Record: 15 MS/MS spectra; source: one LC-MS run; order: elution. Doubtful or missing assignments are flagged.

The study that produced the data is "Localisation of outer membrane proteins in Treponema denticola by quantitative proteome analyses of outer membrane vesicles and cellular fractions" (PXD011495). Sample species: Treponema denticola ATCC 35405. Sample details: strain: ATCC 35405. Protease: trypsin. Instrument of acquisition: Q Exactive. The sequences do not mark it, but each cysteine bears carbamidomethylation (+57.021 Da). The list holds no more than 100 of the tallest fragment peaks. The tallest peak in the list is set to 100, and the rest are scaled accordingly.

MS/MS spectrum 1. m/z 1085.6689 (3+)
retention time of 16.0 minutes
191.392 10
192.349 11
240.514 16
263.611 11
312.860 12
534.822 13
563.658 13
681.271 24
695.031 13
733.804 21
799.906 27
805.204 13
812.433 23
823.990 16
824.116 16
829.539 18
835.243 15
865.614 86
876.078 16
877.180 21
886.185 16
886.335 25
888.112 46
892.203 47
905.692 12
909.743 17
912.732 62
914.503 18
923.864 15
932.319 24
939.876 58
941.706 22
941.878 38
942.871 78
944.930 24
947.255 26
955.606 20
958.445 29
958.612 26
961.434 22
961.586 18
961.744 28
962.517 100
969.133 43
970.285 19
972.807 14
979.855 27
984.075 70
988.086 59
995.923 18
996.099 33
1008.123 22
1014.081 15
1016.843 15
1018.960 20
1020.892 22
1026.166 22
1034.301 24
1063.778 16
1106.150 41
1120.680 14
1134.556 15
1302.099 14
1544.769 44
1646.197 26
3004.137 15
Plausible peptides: none found

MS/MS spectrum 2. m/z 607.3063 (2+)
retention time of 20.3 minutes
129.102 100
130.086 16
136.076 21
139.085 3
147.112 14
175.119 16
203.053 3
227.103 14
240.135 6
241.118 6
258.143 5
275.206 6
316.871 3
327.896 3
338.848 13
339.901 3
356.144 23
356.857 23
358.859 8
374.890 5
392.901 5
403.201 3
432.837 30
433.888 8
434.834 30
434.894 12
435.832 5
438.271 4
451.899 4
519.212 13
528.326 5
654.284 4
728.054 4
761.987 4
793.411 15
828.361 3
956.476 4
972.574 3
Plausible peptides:
- KEYPEEYKK (0.85)
Modified residues: none
Molecular formula: C56H84N12O18
Organism: Treponema denticola
Explained peaks: 129.102: y1-H2O | 130.086: y1-NH3 | 136.076: imm Y | 147.112: y1 | 240.135: b2-H2O | 241.118: b2-NH3 | 258.143: b2 | 275.206: y2 | 356.144: int. PEE | 403.201: b3-H2O | 438.271: y3 | 793.411: y6 | 956.476: y7

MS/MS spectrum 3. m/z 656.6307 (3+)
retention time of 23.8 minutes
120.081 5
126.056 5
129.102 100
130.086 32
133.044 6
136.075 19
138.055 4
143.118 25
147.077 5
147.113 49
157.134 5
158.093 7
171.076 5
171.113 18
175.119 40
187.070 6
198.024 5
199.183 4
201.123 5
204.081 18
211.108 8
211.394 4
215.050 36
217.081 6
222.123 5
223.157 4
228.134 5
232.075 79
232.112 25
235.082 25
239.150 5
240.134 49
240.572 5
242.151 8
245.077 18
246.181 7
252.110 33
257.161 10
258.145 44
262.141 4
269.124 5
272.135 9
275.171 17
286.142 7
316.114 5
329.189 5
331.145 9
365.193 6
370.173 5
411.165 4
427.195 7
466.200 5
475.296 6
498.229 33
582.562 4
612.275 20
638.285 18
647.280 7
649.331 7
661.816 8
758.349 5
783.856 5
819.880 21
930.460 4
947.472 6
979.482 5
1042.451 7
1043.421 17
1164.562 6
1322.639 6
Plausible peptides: unassigned

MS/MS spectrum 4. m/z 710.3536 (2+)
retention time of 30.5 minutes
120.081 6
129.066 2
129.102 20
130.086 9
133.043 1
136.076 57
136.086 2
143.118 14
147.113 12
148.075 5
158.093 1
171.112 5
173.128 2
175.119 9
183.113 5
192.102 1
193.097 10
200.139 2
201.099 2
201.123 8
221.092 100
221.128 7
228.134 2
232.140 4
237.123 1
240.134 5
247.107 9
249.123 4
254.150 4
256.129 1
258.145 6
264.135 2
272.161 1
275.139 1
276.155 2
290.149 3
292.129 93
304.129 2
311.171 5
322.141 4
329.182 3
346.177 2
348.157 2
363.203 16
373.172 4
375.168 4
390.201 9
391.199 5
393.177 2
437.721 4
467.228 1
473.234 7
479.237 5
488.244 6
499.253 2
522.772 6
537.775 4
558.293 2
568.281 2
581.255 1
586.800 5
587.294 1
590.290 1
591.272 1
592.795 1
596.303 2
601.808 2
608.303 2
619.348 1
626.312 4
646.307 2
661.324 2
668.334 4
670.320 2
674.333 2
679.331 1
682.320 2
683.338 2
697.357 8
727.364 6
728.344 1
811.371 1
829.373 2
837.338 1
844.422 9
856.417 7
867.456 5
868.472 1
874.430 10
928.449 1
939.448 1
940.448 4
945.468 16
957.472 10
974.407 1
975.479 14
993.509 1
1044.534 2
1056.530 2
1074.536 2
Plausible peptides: no confident match

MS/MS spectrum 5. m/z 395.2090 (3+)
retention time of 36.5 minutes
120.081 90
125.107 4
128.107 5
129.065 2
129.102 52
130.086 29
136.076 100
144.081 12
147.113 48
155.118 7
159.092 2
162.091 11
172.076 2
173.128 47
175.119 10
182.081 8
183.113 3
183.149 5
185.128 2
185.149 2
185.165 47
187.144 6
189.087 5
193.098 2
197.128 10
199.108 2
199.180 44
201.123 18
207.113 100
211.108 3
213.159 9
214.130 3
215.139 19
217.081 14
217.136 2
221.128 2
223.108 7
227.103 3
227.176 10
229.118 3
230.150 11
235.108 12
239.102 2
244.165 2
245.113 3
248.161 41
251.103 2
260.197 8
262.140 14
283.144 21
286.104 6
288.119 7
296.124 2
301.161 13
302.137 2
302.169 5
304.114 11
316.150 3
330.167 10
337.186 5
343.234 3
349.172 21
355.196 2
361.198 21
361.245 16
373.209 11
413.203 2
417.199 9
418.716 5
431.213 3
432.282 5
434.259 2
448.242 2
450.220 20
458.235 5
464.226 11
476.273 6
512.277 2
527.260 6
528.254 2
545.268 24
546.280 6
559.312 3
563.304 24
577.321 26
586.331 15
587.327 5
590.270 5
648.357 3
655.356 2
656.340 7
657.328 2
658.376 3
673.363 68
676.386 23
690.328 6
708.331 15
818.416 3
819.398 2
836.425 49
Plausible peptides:
- LSFYSGRPEK (0.95)
Modified residues: none
Molecular formula: C54H82N14O16
Organism: Treponema denticola
Explained peaks: 120.081: imm F | 129.102: y1-H2O | 130.086: y1-NH3 | 136.076: imm Y | 147.113: y1 | 173.128: a2 | 183.113: b2-H2O | 201.123: b2 | 301.161: int. SGR | 337.186: y6²⁺ | 355.196: y3-H2O | 373.209: y3 | 418.716: y7²⁺ | 464.226: int. YSGR | 586.331: y5 | 655.356: y6-H2O | 656.340: y6-NH3 | 673.363: y6 | 818.416: y7-H2O | 819.398: y7-NH3 | 836.425: y7

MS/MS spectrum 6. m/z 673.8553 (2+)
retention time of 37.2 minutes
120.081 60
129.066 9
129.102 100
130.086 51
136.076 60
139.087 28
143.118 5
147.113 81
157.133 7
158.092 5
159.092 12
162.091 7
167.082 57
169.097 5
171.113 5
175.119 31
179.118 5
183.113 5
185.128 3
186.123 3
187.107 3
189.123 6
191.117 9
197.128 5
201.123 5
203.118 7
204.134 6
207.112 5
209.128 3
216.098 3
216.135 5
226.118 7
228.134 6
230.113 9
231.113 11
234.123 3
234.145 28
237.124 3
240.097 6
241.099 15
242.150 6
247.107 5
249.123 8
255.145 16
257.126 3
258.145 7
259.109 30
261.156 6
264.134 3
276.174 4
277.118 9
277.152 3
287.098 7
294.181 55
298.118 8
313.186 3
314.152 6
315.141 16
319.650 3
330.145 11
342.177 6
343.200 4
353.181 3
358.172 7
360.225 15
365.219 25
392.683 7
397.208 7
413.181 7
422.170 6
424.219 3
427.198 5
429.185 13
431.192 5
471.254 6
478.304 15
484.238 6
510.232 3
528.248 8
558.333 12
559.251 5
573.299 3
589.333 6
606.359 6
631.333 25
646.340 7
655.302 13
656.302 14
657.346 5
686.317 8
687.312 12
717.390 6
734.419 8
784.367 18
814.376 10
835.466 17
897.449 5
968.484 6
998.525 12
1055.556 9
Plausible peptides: unassigned

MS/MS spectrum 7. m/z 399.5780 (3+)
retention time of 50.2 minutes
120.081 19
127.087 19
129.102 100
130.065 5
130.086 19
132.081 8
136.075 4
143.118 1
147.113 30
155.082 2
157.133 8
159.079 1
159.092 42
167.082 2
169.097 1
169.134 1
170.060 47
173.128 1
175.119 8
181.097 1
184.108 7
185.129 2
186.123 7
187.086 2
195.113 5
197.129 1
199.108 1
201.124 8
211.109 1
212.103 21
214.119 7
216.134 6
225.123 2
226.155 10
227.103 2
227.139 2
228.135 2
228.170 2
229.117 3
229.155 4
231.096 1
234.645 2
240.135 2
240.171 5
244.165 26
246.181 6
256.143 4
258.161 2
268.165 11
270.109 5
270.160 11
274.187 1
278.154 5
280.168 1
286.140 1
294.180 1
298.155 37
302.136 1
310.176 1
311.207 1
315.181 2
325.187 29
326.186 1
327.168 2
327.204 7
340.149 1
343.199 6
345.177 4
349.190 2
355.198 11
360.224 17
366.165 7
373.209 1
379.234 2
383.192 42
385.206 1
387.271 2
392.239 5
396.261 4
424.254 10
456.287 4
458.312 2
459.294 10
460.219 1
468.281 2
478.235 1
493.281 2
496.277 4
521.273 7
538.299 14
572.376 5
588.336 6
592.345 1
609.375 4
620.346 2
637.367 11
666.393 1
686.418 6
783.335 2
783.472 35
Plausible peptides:
- VWKPNLVNVK (0.99)
Modified residues: none
Molecular formula: C57H93N15O13
Organism: Treponema denticola
Explained peaks: 129.102: y1-H2O | 130.086: y1-NH3 | 147.113: y1 | 159.092: imm W | 228.170: y2-H2O | 229.155: y2-NH3 | 246.181: y2 | 258.161: a2 | 325.187: int. PNL | 327.204: int. NLV | 343.199: y3-NH3 | 360.224: y3 | 392.239: y7²⁺ | 424.254: int. PNLV | 456.287: y8²⁺ | 459.294: y4 | 538.299: int. PNLVN | 572.376: y5 | 637.367: int. PNLVNV | 686.418: y6 | 783.472: y7

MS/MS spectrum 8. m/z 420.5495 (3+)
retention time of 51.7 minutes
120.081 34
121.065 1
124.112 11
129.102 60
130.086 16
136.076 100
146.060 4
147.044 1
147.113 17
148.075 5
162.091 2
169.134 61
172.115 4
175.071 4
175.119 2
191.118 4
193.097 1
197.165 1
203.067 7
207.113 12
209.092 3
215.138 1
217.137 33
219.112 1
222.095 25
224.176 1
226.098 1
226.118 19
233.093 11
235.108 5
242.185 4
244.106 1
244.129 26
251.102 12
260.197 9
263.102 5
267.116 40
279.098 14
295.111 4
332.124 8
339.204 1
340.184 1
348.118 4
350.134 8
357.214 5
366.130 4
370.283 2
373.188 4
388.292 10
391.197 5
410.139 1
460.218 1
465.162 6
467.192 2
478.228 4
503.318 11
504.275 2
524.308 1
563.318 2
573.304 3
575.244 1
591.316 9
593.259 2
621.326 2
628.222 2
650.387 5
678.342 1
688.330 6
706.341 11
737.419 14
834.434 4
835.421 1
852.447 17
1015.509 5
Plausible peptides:
- IMYDSFDKIK (0.99)
Modified residues: none
Molecular formula: C58H90N12O17S
Organism: Treponema denticola
Explained peaks: 120.081: imm F | 129.102: y1-H2O | 130.086: y1-NH3 | 136.076: imm Y | 147.113: y1 | 217.137: a2 | 242.185: y2-H2O | 260.197: y2 | 332.124: int. DSF-H2O | 348.118: int. YDS-H2O | 350.134: int. DSF | 357.214: int. DKI | 366.130: int. YDS | 370.283: y3-H2O | 388.292: y3 | 391.197: int. FDK | 410.139: int. MYD | 465.162: int. DSFD | 478.228: int. SFDK | 503.318: y4 | 650.387: y5 | 737.419: y6 | 834.434: y7-H2O | 835.421: y7-NH3 | 852.447: y7 | 1015.509: y8

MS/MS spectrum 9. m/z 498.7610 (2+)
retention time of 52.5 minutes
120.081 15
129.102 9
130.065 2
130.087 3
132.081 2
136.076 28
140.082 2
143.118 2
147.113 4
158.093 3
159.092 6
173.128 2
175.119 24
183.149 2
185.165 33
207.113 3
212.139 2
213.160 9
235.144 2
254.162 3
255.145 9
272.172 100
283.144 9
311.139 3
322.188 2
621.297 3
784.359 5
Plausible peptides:
- LVYFSDPR (0.70)
Explained peaks: 120.081: imm F | 136.076: imm Y | 158.093: y1-NH3 | 175.119: y1 | 185.165: a2 | 213.160: b2 | 254.162: y2-H2O | 255.145: y2-NH3 | 272.172: y2 | 283.144: int. YF-CO | 311.139: int. YF | 621.297: y5 | 784.359: y6

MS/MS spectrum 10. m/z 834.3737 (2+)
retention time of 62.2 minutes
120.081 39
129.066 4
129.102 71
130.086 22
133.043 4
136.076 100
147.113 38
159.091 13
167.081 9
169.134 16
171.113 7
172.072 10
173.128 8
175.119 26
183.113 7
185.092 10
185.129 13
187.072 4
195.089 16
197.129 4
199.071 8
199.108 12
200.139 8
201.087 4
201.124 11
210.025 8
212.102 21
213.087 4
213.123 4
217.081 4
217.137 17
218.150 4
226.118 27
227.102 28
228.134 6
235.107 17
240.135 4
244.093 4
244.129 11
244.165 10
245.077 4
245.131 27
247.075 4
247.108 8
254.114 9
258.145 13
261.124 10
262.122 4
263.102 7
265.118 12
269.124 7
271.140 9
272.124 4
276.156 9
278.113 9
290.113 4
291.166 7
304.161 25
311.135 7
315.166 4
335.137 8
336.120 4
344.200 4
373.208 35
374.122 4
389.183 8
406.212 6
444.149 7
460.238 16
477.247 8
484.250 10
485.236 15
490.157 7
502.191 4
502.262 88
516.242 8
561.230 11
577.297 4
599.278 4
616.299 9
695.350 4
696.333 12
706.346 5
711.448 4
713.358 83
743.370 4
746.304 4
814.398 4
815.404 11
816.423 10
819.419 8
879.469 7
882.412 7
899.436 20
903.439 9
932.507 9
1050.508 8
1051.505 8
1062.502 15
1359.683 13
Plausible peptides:
- DGYNGVYWPNPNGSK (0.99)
Modified residues: none
Molecular formula: C75H102N20O24
Organism: Treponema denticola
Explained peaks: 129.102: y1-H2O | 130.086: y1-NH3 | 136.076: imm Y | 147.113: y1 | 159.091: imm W | 269.124: int. PNG | 271.140: int. NGV | 291.166: y3 | 335.137: int. GYN | 336.120: b3 | 484.250: y5-H2O | 485.236: y5-NH3 | 490.157: b5-NH3 | 502.262: y5 | 599.278: y6-NH3 | 695.350: y7-H2O | 696.333: y7-NH3 | 713.358: y7 | 882.412: y8-NH3 | 899.436: y8 | 1062.502: y9

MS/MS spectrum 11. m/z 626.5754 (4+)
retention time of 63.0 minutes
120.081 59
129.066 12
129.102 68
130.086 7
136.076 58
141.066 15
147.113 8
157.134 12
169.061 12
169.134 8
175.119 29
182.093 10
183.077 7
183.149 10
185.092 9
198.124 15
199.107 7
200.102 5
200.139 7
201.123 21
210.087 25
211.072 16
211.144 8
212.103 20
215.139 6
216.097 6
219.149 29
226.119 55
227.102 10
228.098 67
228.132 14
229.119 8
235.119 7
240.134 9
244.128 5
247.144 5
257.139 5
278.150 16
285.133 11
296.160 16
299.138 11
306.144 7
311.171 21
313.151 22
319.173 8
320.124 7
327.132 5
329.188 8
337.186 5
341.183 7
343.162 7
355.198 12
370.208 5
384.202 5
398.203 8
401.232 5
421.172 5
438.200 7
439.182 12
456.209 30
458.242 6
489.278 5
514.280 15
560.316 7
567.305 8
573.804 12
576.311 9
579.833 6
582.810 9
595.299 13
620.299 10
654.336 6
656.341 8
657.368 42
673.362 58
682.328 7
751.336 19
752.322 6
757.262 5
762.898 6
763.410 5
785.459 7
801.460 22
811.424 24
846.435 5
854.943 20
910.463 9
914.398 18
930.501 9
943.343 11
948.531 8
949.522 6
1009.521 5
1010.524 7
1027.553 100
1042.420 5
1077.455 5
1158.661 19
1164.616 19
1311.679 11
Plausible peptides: no peptide assigned

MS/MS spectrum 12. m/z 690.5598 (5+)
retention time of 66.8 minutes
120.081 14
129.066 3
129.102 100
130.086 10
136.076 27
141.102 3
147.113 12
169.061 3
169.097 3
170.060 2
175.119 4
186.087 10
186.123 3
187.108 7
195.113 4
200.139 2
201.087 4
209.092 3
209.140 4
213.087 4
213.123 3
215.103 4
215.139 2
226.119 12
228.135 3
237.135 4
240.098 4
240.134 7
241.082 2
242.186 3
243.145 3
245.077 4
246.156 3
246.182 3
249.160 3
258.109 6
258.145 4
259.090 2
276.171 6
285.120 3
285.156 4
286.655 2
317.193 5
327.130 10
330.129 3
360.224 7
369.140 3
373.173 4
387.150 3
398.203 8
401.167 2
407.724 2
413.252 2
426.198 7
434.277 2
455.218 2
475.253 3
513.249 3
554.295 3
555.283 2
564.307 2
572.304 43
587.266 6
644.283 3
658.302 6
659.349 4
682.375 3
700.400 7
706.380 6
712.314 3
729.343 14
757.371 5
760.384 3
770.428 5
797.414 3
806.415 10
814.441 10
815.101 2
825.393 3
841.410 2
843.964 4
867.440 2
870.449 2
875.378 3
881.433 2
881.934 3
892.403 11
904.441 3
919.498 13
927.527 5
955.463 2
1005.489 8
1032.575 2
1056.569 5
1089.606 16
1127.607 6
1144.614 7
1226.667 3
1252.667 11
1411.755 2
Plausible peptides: unassigned
A peptide near this m/z would explain some peaks: KYGILFNIDAAR/2 at m/z 690.89, with 175.119: y1 | 246.156: y2 | 317.193: y3 | 659.349: y6 | 806.415: y7 | 919.498: y8 | 1089.606: y10 | 1252.667: y11

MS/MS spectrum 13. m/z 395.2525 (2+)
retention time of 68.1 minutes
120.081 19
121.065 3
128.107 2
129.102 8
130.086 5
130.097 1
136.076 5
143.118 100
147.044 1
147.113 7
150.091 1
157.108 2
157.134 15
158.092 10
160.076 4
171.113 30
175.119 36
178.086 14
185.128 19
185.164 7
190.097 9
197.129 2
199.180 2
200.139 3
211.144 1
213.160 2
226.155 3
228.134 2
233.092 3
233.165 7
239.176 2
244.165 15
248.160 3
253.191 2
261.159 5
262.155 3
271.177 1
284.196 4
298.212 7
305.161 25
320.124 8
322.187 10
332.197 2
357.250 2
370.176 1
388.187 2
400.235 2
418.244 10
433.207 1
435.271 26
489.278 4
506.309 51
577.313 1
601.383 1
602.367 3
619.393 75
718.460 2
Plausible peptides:
- AVLALFR (0.98)
Modified residues: none
Molecular formula: C38H64N10O8
Organism: Treponema denticola
Explained peaks: 120.081: imm F | 143.118: a2 | 157.108: y1-H2O | 157.134: int. LA-CO | 158.092: y1-NH3 | 171.113: b2 | 175.119: y1 | 185.128: int. LA | 185.164: int. VL-CO | 213.160: int. VL | 233.165: int. LF-CO | 261.159: int. LF | 284.196: b3 | 298.212: int. LAL | 305.161: y2-NH3 | 322.187: y2 | 332.197: int. ALF | 418.244: y3-NH3 | 435.271: y3 | 489.278: y4-NH3 | 506.309: y4 | 602.367: y5-NH3 | 619.393: y5 | 718.460: y6

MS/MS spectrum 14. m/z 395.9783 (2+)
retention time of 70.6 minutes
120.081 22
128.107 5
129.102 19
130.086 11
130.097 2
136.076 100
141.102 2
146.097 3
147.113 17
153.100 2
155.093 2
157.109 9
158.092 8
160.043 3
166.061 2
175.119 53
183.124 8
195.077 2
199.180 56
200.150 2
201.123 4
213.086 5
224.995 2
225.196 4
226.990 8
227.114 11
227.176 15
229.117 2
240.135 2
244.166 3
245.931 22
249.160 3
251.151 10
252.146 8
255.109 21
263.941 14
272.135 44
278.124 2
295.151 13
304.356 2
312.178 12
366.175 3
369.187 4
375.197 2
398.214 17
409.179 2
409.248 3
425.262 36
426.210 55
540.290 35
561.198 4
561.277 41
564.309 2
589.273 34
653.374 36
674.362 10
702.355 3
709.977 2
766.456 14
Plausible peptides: no reliable match

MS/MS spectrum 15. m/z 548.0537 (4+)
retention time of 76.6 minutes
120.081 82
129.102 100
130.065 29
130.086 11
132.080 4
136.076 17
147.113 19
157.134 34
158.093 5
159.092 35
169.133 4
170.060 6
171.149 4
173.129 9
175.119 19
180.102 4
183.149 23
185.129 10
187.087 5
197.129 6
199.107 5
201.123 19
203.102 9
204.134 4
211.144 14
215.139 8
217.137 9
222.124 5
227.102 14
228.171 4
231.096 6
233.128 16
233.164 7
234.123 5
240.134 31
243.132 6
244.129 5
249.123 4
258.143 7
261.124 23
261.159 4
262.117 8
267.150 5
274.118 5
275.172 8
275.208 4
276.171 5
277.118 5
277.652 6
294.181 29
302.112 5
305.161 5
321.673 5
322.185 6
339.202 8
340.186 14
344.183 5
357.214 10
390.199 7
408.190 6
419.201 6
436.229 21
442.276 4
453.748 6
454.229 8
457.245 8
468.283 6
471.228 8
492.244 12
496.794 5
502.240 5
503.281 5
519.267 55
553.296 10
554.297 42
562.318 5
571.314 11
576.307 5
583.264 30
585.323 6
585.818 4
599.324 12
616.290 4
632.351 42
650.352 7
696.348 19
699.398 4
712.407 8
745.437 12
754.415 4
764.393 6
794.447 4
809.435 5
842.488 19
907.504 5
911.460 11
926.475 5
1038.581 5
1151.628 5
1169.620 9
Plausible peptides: not identified